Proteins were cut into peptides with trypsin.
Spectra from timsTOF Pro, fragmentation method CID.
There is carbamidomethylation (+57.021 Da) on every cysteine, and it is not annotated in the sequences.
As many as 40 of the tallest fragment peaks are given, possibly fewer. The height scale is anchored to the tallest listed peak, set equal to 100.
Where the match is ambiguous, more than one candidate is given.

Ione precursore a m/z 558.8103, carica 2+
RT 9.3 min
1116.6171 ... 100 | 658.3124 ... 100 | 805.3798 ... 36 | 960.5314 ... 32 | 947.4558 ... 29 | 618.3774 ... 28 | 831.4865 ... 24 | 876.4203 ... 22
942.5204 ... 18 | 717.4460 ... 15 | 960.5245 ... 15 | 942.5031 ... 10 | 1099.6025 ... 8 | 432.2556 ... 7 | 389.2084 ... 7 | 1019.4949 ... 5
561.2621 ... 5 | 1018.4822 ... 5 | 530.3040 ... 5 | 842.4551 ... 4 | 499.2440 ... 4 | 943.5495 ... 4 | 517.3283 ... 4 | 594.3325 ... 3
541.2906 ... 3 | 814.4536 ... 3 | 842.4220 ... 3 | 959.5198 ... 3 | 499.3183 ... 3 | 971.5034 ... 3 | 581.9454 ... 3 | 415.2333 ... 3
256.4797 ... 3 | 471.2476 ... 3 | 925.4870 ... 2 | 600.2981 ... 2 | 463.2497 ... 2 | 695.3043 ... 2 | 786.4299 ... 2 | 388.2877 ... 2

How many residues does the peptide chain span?
Number of residues: 10.

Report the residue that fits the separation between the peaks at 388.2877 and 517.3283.
The separation is 129.0406, consistent with glutamate (E) at residue mass 129.0426.

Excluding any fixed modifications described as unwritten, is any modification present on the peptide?
No, nothing to report.

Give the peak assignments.
388.2877: y3; 499.2440: b5; 499.3183: y4-H2O; 517.3283: y4; 530.3040: y9++; 600.2981: b6; 618.3774: y5; 717.4460: y6; 814.4536: y7-NH3; 831.4865: y7; 842.4220: b8; 942.5204: y8-H2O; 960.5314: y8; 1116.6171: parent

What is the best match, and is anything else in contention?
GVENVTELKK (confident)

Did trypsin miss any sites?
It contains 1, located after K9.

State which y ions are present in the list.
y3, y4, y5, y6, y7, y8 and y9.

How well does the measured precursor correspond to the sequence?
Using the theoretical m/z of 558.8166, one obtains an error of -11.3 ppm.